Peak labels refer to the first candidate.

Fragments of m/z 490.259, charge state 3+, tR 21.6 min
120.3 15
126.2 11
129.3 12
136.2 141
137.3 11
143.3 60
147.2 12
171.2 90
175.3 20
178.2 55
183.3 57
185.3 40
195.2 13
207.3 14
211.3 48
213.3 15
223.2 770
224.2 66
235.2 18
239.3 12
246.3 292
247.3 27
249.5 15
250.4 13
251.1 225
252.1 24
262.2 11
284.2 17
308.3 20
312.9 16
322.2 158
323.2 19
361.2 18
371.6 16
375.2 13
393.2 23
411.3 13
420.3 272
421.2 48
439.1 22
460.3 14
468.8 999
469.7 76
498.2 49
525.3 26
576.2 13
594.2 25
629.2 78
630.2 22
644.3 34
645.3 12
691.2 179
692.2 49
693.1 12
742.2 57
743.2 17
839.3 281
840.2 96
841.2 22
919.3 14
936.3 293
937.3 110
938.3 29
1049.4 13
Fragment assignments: y2++ +PR at 136.2, b4++ at 223.2, b6+ +SP at 629.2, b7+ +L at 742.2, b8+ +P at 839.3, b8++ at 420.3, b9+ +P at 936.3, b9++ at 468.8, b7+ iso1 at 743.2
Assignment: MSILSPLPPTC(cam)PR, probability 45%
Measured neutral mass: 1467.755 Da

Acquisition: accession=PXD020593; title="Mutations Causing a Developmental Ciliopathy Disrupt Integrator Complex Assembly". Species in the dataset: Drosophila melanogaster and Homo sapiens. Sample conditions: strain: S2. Proteolysis was carried out with trypsin. Measured on Orbitrap Fusion. Expect fragment mass errors of up to 0.5 m/z.